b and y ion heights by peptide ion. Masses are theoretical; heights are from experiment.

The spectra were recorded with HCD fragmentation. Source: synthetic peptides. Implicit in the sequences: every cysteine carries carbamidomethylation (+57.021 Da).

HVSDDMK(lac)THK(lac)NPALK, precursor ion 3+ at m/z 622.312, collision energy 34
147.113 : 0.540 "y1"
237.135 : 0.890 "b2"
260.197 : 0.375 "y2"
324.167 : 0.032 "b3"
331.234 : 0.062 "y3"
428.287 : 0.359 "y4"
439.194 : 0.068 "b4"
440.256 : 0.095 "y7(2+)"
443.192 : 0.025 "b7(2+)"
490.780 : 0.043 "y8(2+)"
493.716 : 0.015 "b8(2+)"
542.330 : 0.204 "y5"
554.221 : 0.212 "b5"
562.245 : 0.040 "b9(2+)"
590.838 : 0.069 "y9(2+)"
656.358 : 0.133 "y10(2+)"
662.304 : 0.167 "b10(2+)"
685.261 : 0.091 "b6"
713.872 : 0.095 "y11(2+)"
719.325 : 1.000 "b11(2+)"
742.446 : 0.231 "y6"
767.851 : 0.143 "b12(2+)"
771.385 : 0.053 "y12(2+)"
803.370 : 0.243 "b13(2+)"
814.901 : 0.541 "y13(2+)"
859.912 : 0.037 "b14(2+)"
864.435 : 0.201 "y14(2+)"
879.505 : 0.269 "y7"
885.377 : 0.104 "b7"
980.552 : 0.323 "y8"
986.425 : 0.083 "b8"
1123.484 : 0.033 "b9"
1180.668 : 0.084 "y9"
1311.709 : 0.018 "y10"
1323.600 : 0.030 "b10"
1437.643 : 0.024 "b11"

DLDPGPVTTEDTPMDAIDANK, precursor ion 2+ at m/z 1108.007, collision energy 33
147.113 : 0.188 "y1"
229.118 : 0.381 "b2"
261.156 : 0.300 "y2"
344.145 : 0.282 "b3"
447.220 : 0.721 "y4"
631.341 : 0.399 "y6"
936.438 : 0.672 "y18(2+)"
974.461 : 1.000 "y9"
1075.509 : 0.385 "y10"
1420.626 : 0.460 "y13"
1521.674 : 0.271 "y14"

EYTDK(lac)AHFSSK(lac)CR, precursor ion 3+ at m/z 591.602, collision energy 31
175.119 : 1.000 "y1"
293.113 : 0.012 "b2"
311.652 : 0.011 "y4(2+)"
390.674 : 0.009 "b6(2+)"
394.161 : 0.005 "b3"
622.298 : 0.007 "y4"
740.846 : 0.022 "y11(2+)"
1064.494 : 0.028 "y8"